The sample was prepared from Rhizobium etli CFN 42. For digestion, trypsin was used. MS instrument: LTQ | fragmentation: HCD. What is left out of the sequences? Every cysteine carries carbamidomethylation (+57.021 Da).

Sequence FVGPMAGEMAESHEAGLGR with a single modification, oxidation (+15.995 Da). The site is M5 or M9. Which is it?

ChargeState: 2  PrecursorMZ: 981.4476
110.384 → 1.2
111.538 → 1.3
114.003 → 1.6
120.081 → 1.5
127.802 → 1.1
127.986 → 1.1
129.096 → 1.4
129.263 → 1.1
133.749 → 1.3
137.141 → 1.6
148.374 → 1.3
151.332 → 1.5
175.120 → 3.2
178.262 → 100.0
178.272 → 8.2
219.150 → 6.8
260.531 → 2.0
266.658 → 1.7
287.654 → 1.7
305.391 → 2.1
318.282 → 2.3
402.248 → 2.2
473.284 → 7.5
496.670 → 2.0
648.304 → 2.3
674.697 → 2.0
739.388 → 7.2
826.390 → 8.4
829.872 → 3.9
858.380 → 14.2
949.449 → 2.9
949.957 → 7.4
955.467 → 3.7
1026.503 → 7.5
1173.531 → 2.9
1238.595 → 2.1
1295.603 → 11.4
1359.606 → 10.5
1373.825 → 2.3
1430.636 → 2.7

site: M9 | peptide: FVGPMAGEM[Oxidation]AESHEAGLGR. Take y_11 at 1173.531, y_13 at 1359.606 and y_14 at 1430.636: this evidence fits M9 and not M5.

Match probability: 0.99
Ions assigned: imm(F) at 120.081, y_1 at 175.120, a_2 at 219.150, y_4 at 402.248, y_5 at 473.284, y_7 at 739.388, y_16²⁺ at 829.872, y_17²⁺ at 858.380, precursor-CH4SO²⁺ at 949.449, y_9 at 955.467, y_10 at 1026.503, y_11 at 1173.531, y_13-CH4SO at 1295.603, y_13 at 1359.606, y_14 at 1430.636